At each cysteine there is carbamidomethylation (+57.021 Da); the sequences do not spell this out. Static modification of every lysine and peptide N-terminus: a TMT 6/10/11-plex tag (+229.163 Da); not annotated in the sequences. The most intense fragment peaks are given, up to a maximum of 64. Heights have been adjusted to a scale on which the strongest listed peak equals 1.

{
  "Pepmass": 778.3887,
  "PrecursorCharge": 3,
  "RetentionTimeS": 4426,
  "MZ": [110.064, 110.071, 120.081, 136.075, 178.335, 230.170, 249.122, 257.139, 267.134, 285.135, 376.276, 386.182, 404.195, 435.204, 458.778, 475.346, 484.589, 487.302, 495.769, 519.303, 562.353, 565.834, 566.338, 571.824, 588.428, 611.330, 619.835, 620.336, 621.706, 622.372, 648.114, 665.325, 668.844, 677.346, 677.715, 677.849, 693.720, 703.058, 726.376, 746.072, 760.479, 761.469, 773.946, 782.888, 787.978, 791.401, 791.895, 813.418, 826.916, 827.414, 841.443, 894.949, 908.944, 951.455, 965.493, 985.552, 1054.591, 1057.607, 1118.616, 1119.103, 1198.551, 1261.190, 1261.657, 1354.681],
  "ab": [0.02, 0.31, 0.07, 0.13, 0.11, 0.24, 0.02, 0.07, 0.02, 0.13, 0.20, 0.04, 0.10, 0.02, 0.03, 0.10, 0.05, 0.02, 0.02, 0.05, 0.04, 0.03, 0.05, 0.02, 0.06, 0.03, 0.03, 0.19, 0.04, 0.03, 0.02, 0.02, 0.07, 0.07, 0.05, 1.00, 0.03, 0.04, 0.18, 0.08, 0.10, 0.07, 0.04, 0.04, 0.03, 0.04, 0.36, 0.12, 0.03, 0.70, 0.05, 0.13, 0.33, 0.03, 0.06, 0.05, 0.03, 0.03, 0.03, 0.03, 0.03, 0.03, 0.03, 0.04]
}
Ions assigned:
267.13 y2
404.20 y3
519.30 b5^2
620.34 b7^2
1354.68 b8
677.85 b8^2
726.38 b9^2
791.90 b10^2
827.41 b11^2
908.94 b12^2
965.49 b13^2
249.12 y2-H2O
386.18 y3-H2O
611.33 b7-H2O^2
668.84 b8-H2O^2
782.89 b10-H2O^2
257.14 int(HF-CO)
285.14 int(HF)
110.07 imm(H)
120.08 imm(F)
136.08 imm(Y)
230.17 whole tag
Plausible peptides:
* SFSKESDDPMAYIHFT - near certain, 99%
Mods: only the fixed ones; Calculated mass: 2332.1451 Da; Error: -0.4 ppm; Matched intensity: 67%; Cleavages seen: 9 of 15; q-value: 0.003; Source protein: Endoplasmin (HSP90B1, P14625); Residues whose order the peaks leave open: S1-E5, S6-D7, F15-T16

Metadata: The sample was prepared from Homo sapiens. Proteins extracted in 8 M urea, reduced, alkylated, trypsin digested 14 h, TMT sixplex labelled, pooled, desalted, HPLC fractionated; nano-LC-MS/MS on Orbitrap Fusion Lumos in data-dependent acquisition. Sample details: material: cultured cells. Proteins were cut into peptides with trypsin. Run on Orbitrap Fusion Lumos, fragmented with HCD.